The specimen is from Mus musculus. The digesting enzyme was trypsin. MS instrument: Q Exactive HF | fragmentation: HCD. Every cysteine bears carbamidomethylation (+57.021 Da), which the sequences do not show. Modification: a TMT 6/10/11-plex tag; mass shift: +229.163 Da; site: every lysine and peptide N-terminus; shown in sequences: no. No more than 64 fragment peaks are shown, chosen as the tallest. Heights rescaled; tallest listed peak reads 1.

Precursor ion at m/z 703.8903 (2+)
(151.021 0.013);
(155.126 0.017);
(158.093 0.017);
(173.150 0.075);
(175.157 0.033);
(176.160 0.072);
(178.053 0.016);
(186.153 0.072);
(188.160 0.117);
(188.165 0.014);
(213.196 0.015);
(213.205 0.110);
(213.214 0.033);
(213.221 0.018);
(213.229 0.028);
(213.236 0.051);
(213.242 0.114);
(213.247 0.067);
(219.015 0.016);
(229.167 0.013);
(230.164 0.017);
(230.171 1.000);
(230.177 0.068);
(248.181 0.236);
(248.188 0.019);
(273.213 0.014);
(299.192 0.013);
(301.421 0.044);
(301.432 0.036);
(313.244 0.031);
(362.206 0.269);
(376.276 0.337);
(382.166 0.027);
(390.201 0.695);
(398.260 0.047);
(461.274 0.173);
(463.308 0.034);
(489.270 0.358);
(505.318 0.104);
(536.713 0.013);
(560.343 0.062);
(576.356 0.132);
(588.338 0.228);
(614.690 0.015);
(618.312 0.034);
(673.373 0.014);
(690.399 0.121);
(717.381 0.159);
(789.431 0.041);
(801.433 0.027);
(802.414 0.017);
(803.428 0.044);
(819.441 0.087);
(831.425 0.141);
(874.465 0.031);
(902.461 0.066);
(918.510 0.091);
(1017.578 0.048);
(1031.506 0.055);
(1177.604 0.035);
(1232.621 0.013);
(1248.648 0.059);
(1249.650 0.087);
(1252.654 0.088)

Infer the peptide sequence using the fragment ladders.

The precursor sits at m/z 703.8903 with charge 2+, so the neutral mass is 1405.766 Da.

y series, read from the C-terminus, beginning at water plus a proton (19.018):
y1 376.276: +357.258 = K(+229.16)
y2 505.318: +129.042 = E
y3 576.356: +71.038 = A
y4 690.399: +114.043 = N
y5 819.441: +129.042 = E
y6 918.510: +99.069 = V
y7 1017.578: +99.068 = V
From the last y ion up to MH+: 389.20 = C(+57.02) with the terminal +229.16

The b-ion series, read from the N-terminus, with a start of 1.007 (one proton):
b1 390.201: +389.194 = C(+57.02) with the terminal +229.16
b2 489.270: +99.069 = V
b3 588.338: +99.068 = V
b4 717.381: +129.043 = E
b5 831.425: +114.044 = N
b6 902.461: +71.036 = A
b7 1031.506: +129.045 = E
Last b ion to whole peptide (MH+, less water): 357.26 = K(+229.16)

The peptide assignment is CVVENAEK, for which the calculated mass is 1405.764 Da.

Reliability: confident
Interpreted peaks: y1 376.276; y2 505.318; y3 576.356; y4 690.399; y5 819.441; y6 918.510; y7 1017.578; b1 390.201; b2 489.270; b3 588.338; b4 717.381; b5 831.425; b6 902.461; b7 1031.506; y4-NH3 673.373; y5-H2O 801.433; y5-NH3 802.414; a1 362.206; a2 461.274; a3 560.343; a5 803.428; a6 874.465; whole tag 230.171